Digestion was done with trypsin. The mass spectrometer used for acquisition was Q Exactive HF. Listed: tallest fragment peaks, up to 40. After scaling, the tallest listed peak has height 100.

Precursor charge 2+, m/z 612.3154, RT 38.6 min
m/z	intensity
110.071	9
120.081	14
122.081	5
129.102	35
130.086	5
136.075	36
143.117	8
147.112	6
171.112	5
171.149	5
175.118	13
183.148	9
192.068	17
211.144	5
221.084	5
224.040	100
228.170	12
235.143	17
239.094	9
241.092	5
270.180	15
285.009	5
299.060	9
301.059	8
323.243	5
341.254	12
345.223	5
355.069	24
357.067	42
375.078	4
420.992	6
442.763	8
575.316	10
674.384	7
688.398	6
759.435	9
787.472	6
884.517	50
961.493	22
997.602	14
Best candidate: VYSDALGELTR
P(correct): 0.50
Next best: VYSDALGEITR (prob. 0.50)
Neutral mass: 1222.616 Da
Peak labels, taking the likeliest candidate: 136.075 -> immonium Y, 175.118 -> y1, 235.143 -> a2, 575.316 -> y5, 688.398 -> y6, 759.435 -> y7, 961.493 -> y9